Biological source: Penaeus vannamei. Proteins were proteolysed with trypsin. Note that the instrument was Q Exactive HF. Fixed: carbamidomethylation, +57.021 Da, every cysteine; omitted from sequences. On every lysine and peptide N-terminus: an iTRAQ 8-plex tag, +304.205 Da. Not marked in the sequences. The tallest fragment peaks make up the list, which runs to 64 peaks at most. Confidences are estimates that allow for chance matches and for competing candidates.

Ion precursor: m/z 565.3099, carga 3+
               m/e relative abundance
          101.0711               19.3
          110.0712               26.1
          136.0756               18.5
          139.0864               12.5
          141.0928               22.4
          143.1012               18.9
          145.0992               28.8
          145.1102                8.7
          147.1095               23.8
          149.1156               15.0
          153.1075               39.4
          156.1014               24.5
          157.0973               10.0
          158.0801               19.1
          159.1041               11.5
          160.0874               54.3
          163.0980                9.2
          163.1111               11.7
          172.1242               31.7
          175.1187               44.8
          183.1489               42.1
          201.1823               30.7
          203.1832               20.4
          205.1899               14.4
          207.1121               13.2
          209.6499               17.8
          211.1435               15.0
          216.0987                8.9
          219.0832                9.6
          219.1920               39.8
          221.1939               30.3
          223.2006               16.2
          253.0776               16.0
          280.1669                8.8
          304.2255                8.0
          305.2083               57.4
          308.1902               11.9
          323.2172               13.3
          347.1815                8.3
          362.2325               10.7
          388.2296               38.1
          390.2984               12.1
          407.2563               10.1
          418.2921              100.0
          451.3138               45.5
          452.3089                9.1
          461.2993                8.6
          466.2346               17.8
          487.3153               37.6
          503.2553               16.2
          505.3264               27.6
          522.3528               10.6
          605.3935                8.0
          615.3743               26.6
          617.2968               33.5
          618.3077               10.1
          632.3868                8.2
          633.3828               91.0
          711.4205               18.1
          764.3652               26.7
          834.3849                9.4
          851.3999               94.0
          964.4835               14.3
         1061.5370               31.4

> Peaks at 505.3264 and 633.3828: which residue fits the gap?
The observed gap, 128.0564, agrees with the residue mass of glutamine (Q), 128.0586.

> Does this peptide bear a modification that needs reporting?
The answer is no.

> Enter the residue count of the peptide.
12 amino acid residues.

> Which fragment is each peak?
| m/z | ion |
|---|---|
| 175.1187 | y1 +R |
| 388.2296 | y3 +NV |
| 503.2553 | y4 +D |
| 617.2968 | y5 +N |
| 764.3652 | y6 +F |
| 851.3999 | y7 +S |
| 964.4835 | y8 +L |
| 1061.5370 | y9 +P |
| 418.2921 | b1 +L |
| 505.3264 | b2 +S |
| 633.3828 | b3 +Q |
| 487.3153 | b2-H2O |
| 615.3743 | b3-H2O |
| 390.2984 | a1 |
| 605.3935 | a3 |
| 101.0711 | immonium Q |

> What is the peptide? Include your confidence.
LSQPLSFNDNVR - 99%

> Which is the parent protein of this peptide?
Trypsin (C7M84_012957, A0A3R7M720), residues 132 to 143 (shared; other genes: 6).